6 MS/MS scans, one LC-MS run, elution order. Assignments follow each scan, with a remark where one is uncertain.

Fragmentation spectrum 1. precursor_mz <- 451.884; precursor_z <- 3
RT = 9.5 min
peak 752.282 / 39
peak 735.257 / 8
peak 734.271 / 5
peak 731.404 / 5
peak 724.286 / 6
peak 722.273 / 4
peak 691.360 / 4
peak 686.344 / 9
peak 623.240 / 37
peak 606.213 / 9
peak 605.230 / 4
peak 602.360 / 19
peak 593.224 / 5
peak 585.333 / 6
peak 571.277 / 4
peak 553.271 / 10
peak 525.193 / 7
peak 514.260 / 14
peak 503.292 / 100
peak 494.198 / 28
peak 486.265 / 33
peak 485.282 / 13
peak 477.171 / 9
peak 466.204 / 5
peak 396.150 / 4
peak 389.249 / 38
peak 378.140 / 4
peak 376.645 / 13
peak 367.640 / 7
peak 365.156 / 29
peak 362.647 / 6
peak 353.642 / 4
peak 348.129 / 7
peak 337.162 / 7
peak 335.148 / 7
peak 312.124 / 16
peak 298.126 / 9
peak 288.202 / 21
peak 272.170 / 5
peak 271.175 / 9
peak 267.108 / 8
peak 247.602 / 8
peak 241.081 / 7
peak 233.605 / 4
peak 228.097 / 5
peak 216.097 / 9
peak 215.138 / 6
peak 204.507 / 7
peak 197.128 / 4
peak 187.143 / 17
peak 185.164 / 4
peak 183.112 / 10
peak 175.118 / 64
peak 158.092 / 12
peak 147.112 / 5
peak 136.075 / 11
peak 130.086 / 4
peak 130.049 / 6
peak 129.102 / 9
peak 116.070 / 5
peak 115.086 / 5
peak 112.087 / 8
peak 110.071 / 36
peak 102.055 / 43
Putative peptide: (+26.02)-SNHEEEVNTLR
Chance of being right: 0.90
Peak assignments: 102.06 (immonium E); 110.07 (immonium H); 112.09 (immonium R-NH3); 158.09 (y1-NH3+); 175.12 (y1+); 187.14 (internal-TL-CO); 197.13 (internal-TL-H2O); 215.14 (internal-TL); 216.10 (internal-NT); 228.10 (b2+); 247.60 (b4++); 267.11 (internal-HE); 271.18 (y2-NH3+); 288.20 (y2+); 312.12 (b5++); 337.16 (a3+); 348.13 (b3-NH3+); 365.16 (b3+); 367.64 (b6-H2O++); 376.65 (b6++); 378.14 (internal-HEE-H2O); 389.25 (y3+); 396.15 (internal-HEE); 466.20 (a4+); 477.17 (b4-NH3+); 485.28 (y4-H2O+); 486.27 (y4-NH3+); 494.20 (b4+); 503.29 (y4+); 525.19 (internal-HEEE); 585.33 (y5-NH3+); 602.36 (y5+); 605.23 (b5-H2O+); 606.21 (b5-NH3+); 623.24 (b5+); 724.29 (a6+); 731.40 (y6+); 734.27 (b6-H2O+); 735.26 (b6-NH3+); 752.28 (b6+)

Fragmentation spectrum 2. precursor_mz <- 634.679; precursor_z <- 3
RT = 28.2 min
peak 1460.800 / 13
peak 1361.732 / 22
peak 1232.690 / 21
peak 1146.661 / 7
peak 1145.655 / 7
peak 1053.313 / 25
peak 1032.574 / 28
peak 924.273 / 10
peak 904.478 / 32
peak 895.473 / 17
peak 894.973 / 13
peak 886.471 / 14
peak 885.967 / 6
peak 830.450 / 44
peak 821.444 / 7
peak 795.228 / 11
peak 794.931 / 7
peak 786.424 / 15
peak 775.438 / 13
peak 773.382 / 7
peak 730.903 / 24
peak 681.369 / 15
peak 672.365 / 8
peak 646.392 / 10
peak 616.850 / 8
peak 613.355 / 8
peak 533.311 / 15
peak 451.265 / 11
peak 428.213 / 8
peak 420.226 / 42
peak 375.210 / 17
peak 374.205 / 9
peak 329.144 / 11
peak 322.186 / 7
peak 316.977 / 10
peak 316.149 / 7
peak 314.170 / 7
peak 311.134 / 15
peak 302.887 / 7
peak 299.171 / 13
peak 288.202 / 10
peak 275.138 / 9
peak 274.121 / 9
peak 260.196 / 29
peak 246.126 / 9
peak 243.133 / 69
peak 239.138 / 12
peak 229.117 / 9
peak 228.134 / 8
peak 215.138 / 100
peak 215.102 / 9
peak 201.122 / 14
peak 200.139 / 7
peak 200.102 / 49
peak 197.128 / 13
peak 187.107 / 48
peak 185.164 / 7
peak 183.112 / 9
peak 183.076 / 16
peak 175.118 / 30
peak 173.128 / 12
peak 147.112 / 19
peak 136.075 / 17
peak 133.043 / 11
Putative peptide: LEAQVESLKEELLC(+57.02)LK
Chance of being right: 0.50
Other possibilities: LEAQVESLKEELIC(+57.02)LK (confidence 0.50)
Peak assignments (first sequence): 133.04 (immonium C(cam)); 147.11 (y1+); 173.13 (internal-SL-CO); 183.11 (internal-SL-H2O); 200.10 (internal-AQ); 200.14 (internal-QV-CO); 201.12 (internal-SL); 215.14 (a2+); 228.13 (internal-QV); 229.12 (internal-VE); 243.13 (b2+); 246.13 (internal-LC(+57.02)-CO); 260.20 (y2+); 274.12 (internal-LC(+57.02)); 299.17 (internal-AQV); 311.13 (internal-EAQ-H2O); 314.17 (b3+); 316.15 (internal-VES); 329.14 (internal-EAQ); 420.23 (y3+); 428.21 (internal-EAQV); 533.31 (y4+); 616.85 (y10++); 646.39 (y5+); 672.37 (y11-H2O++); 681.37 (y11++); 730.90 (y12++); 775.44 (y6+); 786.42 (y13-NH3++); 794.93 (y13++); 821.44 (y14-H2O++); 830.45 (y14++); 885.97 (y15-H2O++); 886.47 (y7-H2O+); 894.97 (y15++); 895.47 (y15++ iso1); 904.48 (y7+); 1032.57 (y8+); 1145.66 (y9+); 1146.66 (y9+ iso1); 1232.69 (y10+); 1361.73 (y11+); 1460.80 (y12+)

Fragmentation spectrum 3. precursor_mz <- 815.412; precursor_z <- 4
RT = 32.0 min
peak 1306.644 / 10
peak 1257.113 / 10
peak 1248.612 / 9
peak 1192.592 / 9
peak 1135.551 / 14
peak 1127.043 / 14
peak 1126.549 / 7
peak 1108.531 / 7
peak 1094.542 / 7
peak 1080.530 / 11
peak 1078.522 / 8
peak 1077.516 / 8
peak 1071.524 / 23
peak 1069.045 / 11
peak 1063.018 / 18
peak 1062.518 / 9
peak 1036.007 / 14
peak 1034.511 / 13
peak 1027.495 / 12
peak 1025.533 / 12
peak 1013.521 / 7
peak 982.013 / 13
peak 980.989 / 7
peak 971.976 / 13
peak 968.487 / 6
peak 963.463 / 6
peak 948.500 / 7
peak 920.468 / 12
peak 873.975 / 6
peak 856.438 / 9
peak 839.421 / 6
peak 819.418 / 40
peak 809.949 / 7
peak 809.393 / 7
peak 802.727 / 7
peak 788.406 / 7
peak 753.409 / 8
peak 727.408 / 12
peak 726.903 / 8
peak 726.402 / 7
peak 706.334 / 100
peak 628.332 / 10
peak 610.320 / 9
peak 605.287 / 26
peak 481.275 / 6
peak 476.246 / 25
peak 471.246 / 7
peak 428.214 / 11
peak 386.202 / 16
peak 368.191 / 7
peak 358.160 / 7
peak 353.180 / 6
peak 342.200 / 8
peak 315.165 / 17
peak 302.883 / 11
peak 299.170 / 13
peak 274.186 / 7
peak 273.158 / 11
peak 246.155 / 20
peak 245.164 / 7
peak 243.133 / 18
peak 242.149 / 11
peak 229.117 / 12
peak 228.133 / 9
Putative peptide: TVNALEIELQAQHSM(+15.99)RNSLESTLAETEAR selected as M+1
Chance of being right: 0.80
Other possibilities: TVNALEIELQAQHSM(+15.99)RN(+0.98)SLESTLAETEAR (confidence 0.05)
Peak assignments (first sequence): 246.16 (y2+); 315.17 (b3+); 368.19 (b4-H2O+); 386.20 (b4+); 476.25 (y4+); 481.28 (b5-H2O+); 605.29 (y5+); 628.33 (b6+); 1306.64 (y12+)

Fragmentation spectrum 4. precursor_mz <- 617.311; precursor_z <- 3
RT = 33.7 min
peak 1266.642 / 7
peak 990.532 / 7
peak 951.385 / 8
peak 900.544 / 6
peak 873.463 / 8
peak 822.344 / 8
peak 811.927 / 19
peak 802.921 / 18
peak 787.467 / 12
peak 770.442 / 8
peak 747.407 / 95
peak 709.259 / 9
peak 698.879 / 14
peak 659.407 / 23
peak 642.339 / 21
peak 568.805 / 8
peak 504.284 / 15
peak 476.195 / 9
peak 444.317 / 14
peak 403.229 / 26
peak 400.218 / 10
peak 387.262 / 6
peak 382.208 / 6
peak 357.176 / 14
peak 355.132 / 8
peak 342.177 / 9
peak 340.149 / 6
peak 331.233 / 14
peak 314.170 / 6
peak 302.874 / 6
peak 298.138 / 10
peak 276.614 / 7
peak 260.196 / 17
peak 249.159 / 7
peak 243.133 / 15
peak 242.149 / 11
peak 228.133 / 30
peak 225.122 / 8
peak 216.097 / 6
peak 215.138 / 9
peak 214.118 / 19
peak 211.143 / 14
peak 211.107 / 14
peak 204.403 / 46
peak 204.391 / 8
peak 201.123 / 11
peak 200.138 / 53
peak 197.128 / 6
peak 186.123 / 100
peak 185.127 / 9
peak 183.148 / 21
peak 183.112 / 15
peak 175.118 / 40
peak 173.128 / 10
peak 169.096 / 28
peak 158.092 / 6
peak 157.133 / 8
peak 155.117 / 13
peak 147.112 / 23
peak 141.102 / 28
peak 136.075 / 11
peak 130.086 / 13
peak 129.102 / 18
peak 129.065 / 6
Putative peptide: NVQALEIELQSQLALK with an iron(III) ion in place of three protons (+52.911 Da); the site is not settled
Chance of being right: 0.90
Peak assignments: 129.10 (y1-H2O+); 130.09 (y1-NH3+); 147.11 (y1+); 186.12 (a2+); 214.12 (b2+); 260.20 (y2+); 331.23 (y3+); 342.18 (b3+); 400.22 (internal-SQLA); 444.32 (y4+); 659.41 (y6+); 770.44 (y7-NH3+); 787.47 (y7+); 900.54 (y8+)

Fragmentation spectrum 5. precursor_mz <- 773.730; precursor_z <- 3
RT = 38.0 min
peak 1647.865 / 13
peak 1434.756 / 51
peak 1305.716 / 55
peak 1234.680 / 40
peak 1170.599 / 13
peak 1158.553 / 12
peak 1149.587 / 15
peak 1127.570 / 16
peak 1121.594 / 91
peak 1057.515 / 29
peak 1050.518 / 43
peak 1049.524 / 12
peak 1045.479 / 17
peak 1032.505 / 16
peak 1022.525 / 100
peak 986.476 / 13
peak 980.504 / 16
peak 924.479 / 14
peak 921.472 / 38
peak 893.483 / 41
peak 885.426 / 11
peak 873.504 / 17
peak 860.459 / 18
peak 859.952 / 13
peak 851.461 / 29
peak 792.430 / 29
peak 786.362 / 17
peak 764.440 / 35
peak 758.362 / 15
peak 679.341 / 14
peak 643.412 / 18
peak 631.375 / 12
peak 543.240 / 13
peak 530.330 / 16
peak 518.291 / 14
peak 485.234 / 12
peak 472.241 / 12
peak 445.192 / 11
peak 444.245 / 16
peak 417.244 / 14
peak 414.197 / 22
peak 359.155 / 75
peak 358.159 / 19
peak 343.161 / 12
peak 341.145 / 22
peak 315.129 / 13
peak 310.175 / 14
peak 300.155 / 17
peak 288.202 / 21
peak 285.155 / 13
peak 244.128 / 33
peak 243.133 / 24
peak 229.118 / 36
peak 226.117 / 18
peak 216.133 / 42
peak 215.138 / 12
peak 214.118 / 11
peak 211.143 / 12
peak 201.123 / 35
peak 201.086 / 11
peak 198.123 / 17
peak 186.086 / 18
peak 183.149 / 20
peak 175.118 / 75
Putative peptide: K(+27.99)SDLEANVEALVEESNFLKR
Chance of being right: 0.85
Peak assignments: 175.12 (y1+); 186.09 (internal-AN); 201.09 (internal-EA); 201.12 (internal-DL-CO); 214.12 (internal-NV); 215.14 (internal-LE-CO); 216.13 (a2+); 226.12 (b2-H2O+); 229.12 (internal-DL); 243.13 (internal-LE); 244.13 (b2+); 285.16 (internal-ANV); 300.16 (internal-VEA); 315.13 (internal-EAN); 341.15 (b3-H2O+); 343.16 (internal-NVE); 358.16 (internal-DLE); 359.16 (b3+); 414.20 (internal-EANV); 444.25 (a4+); 445.19 (internal-SDLE); 472.24 (b4+); 758.36 (a7+); 764.44 (y6+); 786.36 (b7+); 859.95 (y15++); 860.46 (y15++ iso1); 885.43 (b8+); 893.48 (y7+); 924.48 (y16++); 1022.53 (y8+); 1121.59 (y9+); 1234.68 (y10+); 1305.72 (y11+); 1434.76 (y12+); 1647.87 (y14+)

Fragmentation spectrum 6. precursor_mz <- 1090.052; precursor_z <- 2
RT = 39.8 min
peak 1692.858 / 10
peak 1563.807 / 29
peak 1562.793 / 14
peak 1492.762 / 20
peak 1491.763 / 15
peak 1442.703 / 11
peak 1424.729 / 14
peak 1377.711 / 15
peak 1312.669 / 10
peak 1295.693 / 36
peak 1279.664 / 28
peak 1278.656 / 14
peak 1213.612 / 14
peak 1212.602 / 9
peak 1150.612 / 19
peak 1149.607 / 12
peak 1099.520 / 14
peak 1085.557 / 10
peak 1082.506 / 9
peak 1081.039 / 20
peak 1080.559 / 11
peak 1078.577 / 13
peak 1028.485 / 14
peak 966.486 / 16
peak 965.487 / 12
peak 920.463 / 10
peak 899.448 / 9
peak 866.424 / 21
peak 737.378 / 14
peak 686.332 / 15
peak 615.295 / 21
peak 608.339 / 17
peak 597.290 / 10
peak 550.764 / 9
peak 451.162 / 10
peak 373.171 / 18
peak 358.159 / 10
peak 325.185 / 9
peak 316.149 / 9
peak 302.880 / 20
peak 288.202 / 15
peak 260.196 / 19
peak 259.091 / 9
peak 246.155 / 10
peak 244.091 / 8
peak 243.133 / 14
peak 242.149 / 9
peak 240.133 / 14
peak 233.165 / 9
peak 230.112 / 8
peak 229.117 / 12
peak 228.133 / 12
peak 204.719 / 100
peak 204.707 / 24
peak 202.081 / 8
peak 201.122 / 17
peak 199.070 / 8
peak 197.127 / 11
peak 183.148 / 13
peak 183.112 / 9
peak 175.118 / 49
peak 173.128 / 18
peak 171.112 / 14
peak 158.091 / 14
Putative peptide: (+43.01)-KSDLEANVEALVEESSFLR
Chance of being right: 0.35
Peak assignments: 158.09 (y1-NH3+); 175.12 (y1+); 288.20 (y2+); 316.15 (internal-SDL); 358.16 (internal-DLE); 550.76 (b10++); 966.49 (y8+); 1081.04 (parent-H2O++); 1082.51 (b10-H2O+); 1150.61 (y10+); 1213.61 (b11+); 1279.66 (y11+); 1312.67 (b12+); 1492.76 (y13+); 1563.81 (y14+); 1692.86 (y15+)

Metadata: Species: Mus musculus. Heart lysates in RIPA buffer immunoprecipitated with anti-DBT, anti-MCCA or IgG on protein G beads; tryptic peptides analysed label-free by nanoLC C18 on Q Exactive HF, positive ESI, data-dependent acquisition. Sample details: genotype: wild type; treatment: anti-MCCA antibody pull-down. Proteins were proteolysed with trypsin. Acquired with HCD fragmentation.